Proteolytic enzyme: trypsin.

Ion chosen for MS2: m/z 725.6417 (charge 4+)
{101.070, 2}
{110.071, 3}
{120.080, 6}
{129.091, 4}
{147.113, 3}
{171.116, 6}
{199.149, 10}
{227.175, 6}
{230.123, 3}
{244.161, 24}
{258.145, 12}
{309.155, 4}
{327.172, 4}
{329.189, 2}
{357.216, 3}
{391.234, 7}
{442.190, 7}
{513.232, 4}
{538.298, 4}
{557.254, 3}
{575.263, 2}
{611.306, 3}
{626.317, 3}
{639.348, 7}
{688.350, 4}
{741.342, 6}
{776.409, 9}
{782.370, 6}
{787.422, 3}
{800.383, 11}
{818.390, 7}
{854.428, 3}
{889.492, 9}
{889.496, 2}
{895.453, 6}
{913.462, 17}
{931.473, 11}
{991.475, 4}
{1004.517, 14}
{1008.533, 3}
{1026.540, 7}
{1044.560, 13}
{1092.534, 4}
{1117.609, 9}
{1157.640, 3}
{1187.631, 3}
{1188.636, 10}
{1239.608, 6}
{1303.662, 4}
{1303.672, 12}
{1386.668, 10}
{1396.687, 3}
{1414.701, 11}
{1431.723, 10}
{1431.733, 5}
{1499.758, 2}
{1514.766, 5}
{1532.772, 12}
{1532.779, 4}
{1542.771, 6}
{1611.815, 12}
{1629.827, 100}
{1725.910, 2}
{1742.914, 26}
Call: SGIVDSGTTLLILPTQDALDLHTFFPK (confidence 99%)
Chemical formula: C133H211N31O41; Precursor error: -0.1 ppm; Share of listed intensity explained: 71%; Precursor neutral mass: 2898.538 Da; Stretches of unproven order: S1-I3, D5-T9, F25-P26
Annotated peaks:
147.113 y1+
391.234 y3+
538.298 y4+
639.348 y5+
776.409 y6+
889.492 y7+
1004.517 y8+
1117.609 y9+
1188.636 y10+
1303.672 y11+
1431.723 y12+
1532.772 y13+
1629.827 y14+
1742.914 y15+
258.145 b3+
357.216 b4+
818.390 b9+
931.473 b10+
1044.560 b11+
1157.640 b12+
1414.701 y12-NH3+
1514.766 y13-H2O+
1611.815 y14-H2O+
800.383 b9-H2O+
913.462 b10-H2O+
1026.540 b11-H2O+
227.175 internal-LL
442.190 internal-PTQD
513.232 internal-PTQDA
626.317 internal-PTQDAL
101.070 Q immonium
110.071 H immonium
120.080 F immonium